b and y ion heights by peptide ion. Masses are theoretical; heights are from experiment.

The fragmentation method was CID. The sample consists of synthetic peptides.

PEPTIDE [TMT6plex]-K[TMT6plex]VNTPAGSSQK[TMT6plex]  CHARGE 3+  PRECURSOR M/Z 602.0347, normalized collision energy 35
188.6415,0.01[y1(2+)]  294.2177,0.04[b1(2+)]  339.7028,0.01[y4(2+)]  343.7519,0.15[b2(2+)]  376.2757,0.62[y1]
400.7733,0.67[b3(2+)]  451.2972,1.00[b4(2+)]  452.2585,0.33[y7(2+)]  499.8236,0.07[b5(2+)]  502.7823,0.08[y8(2+)]
504.3343,0.24[y2]  535.3422,0.61[b6(2+)]  559.8038,0.11[y9(2+)]  563.8528,0.35[b7(2+)]  587.4281,0.57[b1]
591.3663,0.42[y3]  607.3689,0.03[b8(2+)]  609.3380,0.03[y10(2+)]  650.8849,0.19[b9(2+)]  678.3984,0.15[y4]
686.4965,0.04[b2]  714.9142,0.14[b10(2+)]  735.4199,0.39[y5]  800.5394,0.17[b3]  806.4570,0.19[y6]
901.5871,0.21[b4]  903.5097,0.75[y7]  1004.5574,0.10[y8]  1069.6770,0.03[b6]  1118.6003,0.04[y9]
1126.6985,0.01[b7]

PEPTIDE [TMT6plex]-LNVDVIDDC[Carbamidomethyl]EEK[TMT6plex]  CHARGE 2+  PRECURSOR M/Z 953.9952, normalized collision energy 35
343.2543,0.11[b1]  376.2757,0.16[y1]  457.2972,0.19[b2]  505.3183,0.16[y2]  556.3656,0.14[b3]
634.3609,0.05[y3]  671.3926,1.00[b4]  770.4610,0.30[b5]  794.3916,0.78[y4]  883.5450,0.22[b6]
909.4185,0.74[y5]  998.5720,0.59[b7]  1024.4454,0.31[y6]  1113.5989,0.60[b8]  1137.5295,0.33[y7]
1236.5979,0.67[y8]  1273.6295,0.03[b9]  1351.6249,0.28[y9]  1402.6721,0.11[b10]  1450.6932,0.09[y10]
1531.7147,0.14[b11]  1564.7362,0.19[y11]

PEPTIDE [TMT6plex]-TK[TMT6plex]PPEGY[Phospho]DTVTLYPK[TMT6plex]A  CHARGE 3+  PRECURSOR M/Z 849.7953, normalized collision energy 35
272.6864,0.02[y3(2+)]  331.2179,0.08[b1]  344.7415,0.23[b2(2+)]  354.2181,0.03[y4(2+)]  393.2679,0.02[b3(2+)]
410.7601,0.02[y5(2+)]  441.7943,0.17[b4(2+)]  447.3128,0.07[y2]  461.2840,0.02[y6(2+)]  506.3156,0.30[b5(2+)]
510.8182,0.03[y7(2+)]  534.8263,0.05[b6(2+)]  544.3656,1.00[y3]  561.3420,0.01[y8(2+)]  618.8555,0.06[y9(2+)]
656.3411,0.05[b7(2+)]  688.4758,0.43[b2]  707.4290,0.79[y4]  713.8546,0.64[b8(2+)]  740.3703,0.08[y10(2+)]
764.3785,0.19[b9(2+)]  768.8810,0.23[y11(2+)]  785.5286,0.33[b3]  813.9127,0.49[b10(2+)]  820.5130,0.55[y5]
833.4023,0.27[y12(2+)]  864.4365,0.09[b11(2+)]  882.5813,0.03[b4]  920.9785,0.22[b12(2+)]  921.5607,0.65[y6]
930.4551,0.23[y14(2+)]  1002.5102,0.54[b13(2+)]  1011.6239,0.08[b5]  1020.6291,0.09[y7]  1051.0366,0.04[b14(2+)]
1068.6454,0.02[b6]  1109.0841,0.05[y15(2+)]  1121.6768,0.23[y8]  1236.7037,0.06[y9]  1311.6750,0.01[b7]
1536.7549,0.03[y11]  1762.8502,0.01[y13]  1859.9030,0.04[y14]

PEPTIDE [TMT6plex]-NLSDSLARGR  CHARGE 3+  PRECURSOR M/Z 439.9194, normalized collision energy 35
175.1190,0.02[y1]  230.1430,0.02[y4(2+)]  232.1404,0.02[y2]  286.6850,0.01[y5(2+)]  330.2010,1.00[y6(2+)]
344.2131,0.03[b1]  388.2415,0.02[y3]  431.2305,0.01[y8(2+)]  457.2972,0.04[b2]  459.2786,0.02[y4]
487.7725,0.01[y9(2+)]  544.3292,0.04[b3]  572.3627,0.02[y5]  659.3947,0.36[y6]  746.3882,0.04[b5]

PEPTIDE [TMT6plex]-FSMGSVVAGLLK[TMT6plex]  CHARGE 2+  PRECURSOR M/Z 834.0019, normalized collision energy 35
376.2757,0.70[y1]  377.2386,0.37[b1]  464.2707,0.37[b2]  489.3598,0.58[y2]  595.3112,0.33[b3]
602.4438,0.21[y3]  652.3326,0.25[b4]  659.4653,0.96[y4]  730.5024,1.00[y5]  739.3646,0.69[b5]
829.5709,0.08[y6]  838.4330,0.39[b6]  928.6393,0.26[y7]  937.5015,0.83[b7]  1008.5386,0.67[b8]
1015.6713,0.19[y8]  1065.5601,0.33[b9]  1072.6927,0.57[y9]  1178.6440,0.46[b10]  1203.7333,0.27[y10]
1290.7653,0.53[y11]  1291.7281,0.66[b11]

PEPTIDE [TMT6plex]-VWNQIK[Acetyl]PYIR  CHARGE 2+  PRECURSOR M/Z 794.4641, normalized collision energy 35
288.2030,0.01[y2]  329.2386,0.48[b1]  451.2664,0.02[y3]  515.3179,0.20[b2]  520.8082,0.03[b6(2+)]
548.3191,0.68[y4]  569.3345,0.01[b7(2+)]  629.3608,0.23[b3]  630.3484,0.11[y9(2+)]  718.4246,0.45[y5]
757.4194,0.45[b4]  831.5087,0.28[y6]  870.5035,0.50[b5]  959.5673,0.24[y7]  1040.6090,1.00[b6]
1073.6102,0.47[y8]  1259.6896,0.90[y9]  1300.7251,0.06[b8]  1413.8092,0.13[b9]

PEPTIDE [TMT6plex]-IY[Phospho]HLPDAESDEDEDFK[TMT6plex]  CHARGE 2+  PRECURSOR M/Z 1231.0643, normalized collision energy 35
376.2757,0.11[y1]  523.3442,0.79[y2]  586.2839,0.15[b2]  638.3711,0.08[y3]  707.3146,0.02[y10(2+)]
723.3428,0.35[b3]  764.8281,0.02[y11(2+)]  767.4137,0.44[y4]  790.3476,0.02[b11(2+)]  836.4269,0.92[b4]
847.8610,0.03[b12(2+)]  869.8965,0.01[y13(2+)]  882.4406,0.16[y5]  912.3823,0.02[b13(2+)]  933.4797,0.02[b5]
938.4259,0.01[y14(2+)]  969.8958,0.19[b14(2+)]  1011.4832,0.49[y6]  1043.4301,0.06[b15(2+)]  1048.5066,1.00[b6]
1059.9408,0.13[y15(2+)]  1119.5437,0.13[b7]  1126.5101,0.11[y7]  1213.5422,0.87[y8]  1248.5863,0.18[b8]
1342.5848,0.08[y9]  1413.6219,0.69[y10]  1450.6453,0.32[b10]  1528.6488,0.03[y11]  1579.6879,0.08[b11]
1625.7017,0.69[y12]  1694.7148,0.26[b12]  1738.7856,0.11[y13]  1823.7574,0.06[b13]  1875.8446,0.01[y14]
1938.7844,0.27[b14]

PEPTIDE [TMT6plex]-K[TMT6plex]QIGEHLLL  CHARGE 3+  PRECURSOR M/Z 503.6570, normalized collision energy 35
245.1860,0.07[y2]  507.8210,0.09[b5(2+)]  576.3505,1.00[b6(2+)]  632.8925,0.55[b7(2+)]  689.4346,0.06[b8(2+)]

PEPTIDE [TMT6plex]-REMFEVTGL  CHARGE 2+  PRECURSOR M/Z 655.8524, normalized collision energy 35
189.1234,0.01[y2]  290.1711,0.06[y3]  386.2713,0.06[b1]  389.2395,0.02[y4]  397.2151,0.10[b4(2+)]
461.7363,1.00[b5(2+)]  511.2705,0.52[b6(2+)]  515.3139,0.07[b2]  518.2820,0.02[y5]  561.7944,0.65[b7(2+)]
590.3051,0.47[b8(2+)]  646.3544,0.07[b3]  793.4228,0.07[b4]  922.4654,0.32[b5]  1021.5338,0.31[b6]
1122.5815,0.05[b7]  1179.6029,0.04[b8]